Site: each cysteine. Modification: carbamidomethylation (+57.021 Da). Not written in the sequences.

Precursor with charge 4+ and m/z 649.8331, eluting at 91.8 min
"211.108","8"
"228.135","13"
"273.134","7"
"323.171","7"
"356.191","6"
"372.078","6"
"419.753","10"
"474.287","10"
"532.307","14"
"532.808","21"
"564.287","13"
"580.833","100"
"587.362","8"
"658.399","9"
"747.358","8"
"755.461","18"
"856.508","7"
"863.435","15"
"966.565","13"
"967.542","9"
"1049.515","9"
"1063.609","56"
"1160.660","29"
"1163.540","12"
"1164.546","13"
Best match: VQQAHVAEADNWSPPQT[Dehydrated]PALWIR
Confidence: 75%
Could also be: none of these [25%]
Measured neutral mass: 2595.303 Da
Matched peaks: {"b2-17": 211.108, "b2": 228.135, "b6-18^2": 323.171, "b3": 356.191, "y7^2": 419.753, "y3": 474.287, "y9^2": 532.307, "b5": 564.287, "y10^2": 580.833, "y4": 587.362, "y5": 658.399, "y6": 755.461, "b8": 863.435, "y8": 966.565, "b10": 1049.515, "y9": 1063.609, "y10": 1160.660, "b11": 1163.540, "b11 isotope": 1164.546}

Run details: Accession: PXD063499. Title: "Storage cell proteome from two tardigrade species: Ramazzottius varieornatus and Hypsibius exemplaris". Species in the dataset: Ramazzottius varieornatus and Hypsibius exemplaris. Sample conditions: material: storage cells; treatment: starved 48 h. Protease: trypsin. Recorded with HCD fragmentation (instrument: Orbitrap Exploris 480).